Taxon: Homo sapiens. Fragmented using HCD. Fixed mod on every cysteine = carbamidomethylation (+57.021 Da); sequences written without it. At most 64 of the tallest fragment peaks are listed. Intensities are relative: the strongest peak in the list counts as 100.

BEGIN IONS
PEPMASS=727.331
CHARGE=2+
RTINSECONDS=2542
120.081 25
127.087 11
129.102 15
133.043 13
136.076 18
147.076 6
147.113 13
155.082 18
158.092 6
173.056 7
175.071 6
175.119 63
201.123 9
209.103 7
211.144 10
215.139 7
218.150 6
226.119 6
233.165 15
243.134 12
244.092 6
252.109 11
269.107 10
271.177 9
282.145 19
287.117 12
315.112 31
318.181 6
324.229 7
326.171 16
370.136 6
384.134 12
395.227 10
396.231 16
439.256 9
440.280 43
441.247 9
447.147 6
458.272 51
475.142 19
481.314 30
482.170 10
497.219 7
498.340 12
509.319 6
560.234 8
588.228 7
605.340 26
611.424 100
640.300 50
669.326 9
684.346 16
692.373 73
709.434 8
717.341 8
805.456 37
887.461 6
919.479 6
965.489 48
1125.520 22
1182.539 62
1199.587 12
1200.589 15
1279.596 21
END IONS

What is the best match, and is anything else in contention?
1) SSPGCCLSFPSVR, probability 99%

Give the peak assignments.
692.373 = y6, 175.119 = y1, 1182.539 = y10, 458.272 = y4, 640.300 = y11++, 965.489 = y8, 805.456 = y7, 315.112 = internal PGC, 605.340 = y5, 120.081 = imm(F), 1125.520 = y9, 1279.596 = y11, 475.142 = internal PGCC, 155.082 = internal PG, 133.043 = imm(C(cam)), 127.087 = internal PG-CO, 441.247 = y4-NH3, 201.123 = internal LS, 588.228 = internal PGCCL, 147.076 = a2, 158.092 = y1-NH3, 175.071 = b2